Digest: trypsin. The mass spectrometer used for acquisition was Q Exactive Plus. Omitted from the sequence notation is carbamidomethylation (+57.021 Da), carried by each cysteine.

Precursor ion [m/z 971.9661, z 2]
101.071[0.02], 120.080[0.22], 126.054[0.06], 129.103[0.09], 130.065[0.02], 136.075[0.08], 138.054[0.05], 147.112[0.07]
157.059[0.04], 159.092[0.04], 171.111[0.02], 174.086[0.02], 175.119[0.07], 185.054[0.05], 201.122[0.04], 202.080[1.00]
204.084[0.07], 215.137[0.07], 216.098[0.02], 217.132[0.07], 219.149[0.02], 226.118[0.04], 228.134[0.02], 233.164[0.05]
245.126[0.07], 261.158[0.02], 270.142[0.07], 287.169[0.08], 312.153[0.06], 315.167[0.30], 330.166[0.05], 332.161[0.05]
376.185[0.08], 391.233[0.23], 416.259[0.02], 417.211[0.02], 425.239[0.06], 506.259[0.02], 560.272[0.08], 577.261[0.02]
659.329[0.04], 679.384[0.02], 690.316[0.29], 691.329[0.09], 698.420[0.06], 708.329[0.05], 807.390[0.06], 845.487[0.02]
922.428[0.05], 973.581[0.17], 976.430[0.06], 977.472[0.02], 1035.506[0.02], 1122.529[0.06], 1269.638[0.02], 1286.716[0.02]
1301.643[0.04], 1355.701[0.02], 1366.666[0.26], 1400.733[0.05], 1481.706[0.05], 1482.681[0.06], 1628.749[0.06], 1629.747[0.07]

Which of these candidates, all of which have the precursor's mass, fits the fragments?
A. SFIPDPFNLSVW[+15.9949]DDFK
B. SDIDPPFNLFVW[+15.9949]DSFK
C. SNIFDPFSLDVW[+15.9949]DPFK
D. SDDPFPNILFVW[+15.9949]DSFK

Pick C, SNIFDPFSLDVW[+15.9949]DPFK.

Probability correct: 0.90
Interpreted peaks:
* 120.080 = Imm-F
* 129.103 = y1-H2O+
* 147.112 = y1+
* 159.092 = Imm-W
* 174.086 = a2+
* 185.054 = b2-NH3+
* 201.122 = int SL
* 202.080 = b2+
* 217.132 = int PF-CO
* 228.134 = int NI
* 233.164 = int IF-CO
* 245.126 = int PF
* 261.158 = int IF
* 287.169 = a3+
* 315.167 = b3+
* 332.161 = int PFS
* 376.185 = int IFD
* 391.233 = y3+
* 506.259 = y4+
* 560.272 = int PFSLD
* 577.261 = b5+
* 690.316 = y5-H2O+
* 708.329 = y5+
* 807.390 = y6+
* 922.428 = y7+
* 1035.506 = y8+
* 1122.529 = y9+
* 1269.638 = y10+
* 1366.666 = y11+
* 1481.706 = y12+
* 1628.749 = y13+
* 1629.747 = y13+ M+1